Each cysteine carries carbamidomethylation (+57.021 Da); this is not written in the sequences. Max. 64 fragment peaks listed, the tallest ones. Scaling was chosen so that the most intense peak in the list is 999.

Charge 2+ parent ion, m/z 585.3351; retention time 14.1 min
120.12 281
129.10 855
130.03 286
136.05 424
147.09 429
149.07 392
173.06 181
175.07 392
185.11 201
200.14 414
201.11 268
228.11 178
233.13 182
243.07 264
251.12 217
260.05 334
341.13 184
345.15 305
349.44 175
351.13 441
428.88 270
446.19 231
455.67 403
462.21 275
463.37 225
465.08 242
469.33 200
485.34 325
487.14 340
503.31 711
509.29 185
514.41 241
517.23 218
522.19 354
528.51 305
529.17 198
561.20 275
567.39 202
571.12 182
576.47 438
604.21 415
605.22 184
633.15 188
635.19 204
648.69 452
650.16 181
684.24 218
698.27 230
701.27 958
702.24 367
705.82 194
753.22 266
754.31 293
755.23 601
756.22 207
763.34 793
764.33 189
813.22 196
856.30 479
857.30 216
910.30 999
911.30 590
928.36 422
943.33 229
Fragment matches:
y(1)+ +R 175.07
y(4)+ +STV 462.21
y(5)+ +V 561.20
y(6)+ +H 698.27
y(7)+ +G 755.23
y(8)+ +T 856.30
y(8)++ 428.88
y(9)++ +L 485.34
a(2)+ 173.06
p-H2O++ 576.47
y(7)+ isotope 756.22
y(8)+ isotope 857.30
Peptide matches:
1) LSLTGHVSTVR | confident, 99%
Precursor error: -0.7 ppm
Bond coverage: 7 of 10
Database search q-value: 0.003

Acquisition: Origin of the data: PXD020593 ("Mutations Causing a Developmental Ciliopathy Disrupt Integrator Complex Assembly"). The study covers Drosophila melanogaster and Homo sapiens. The study identifies INTS13 germline variants in families with an oral-facial-digital ciliopathy and tests how they affect Integrator complex assembly. These runs are affinity pull-downs from nuclear extracts of S2 cells expressing tagged wild-type INTS13, the two patient-derived INTS13 variants, or INTS15, compared with control pull-downs, to identify co-purifying Integrator subunits. Protease for the digest: trypsin. Instrument for these spectra: Orbitrap Fusion. Fragment m/z values are accurate only to about 0.5.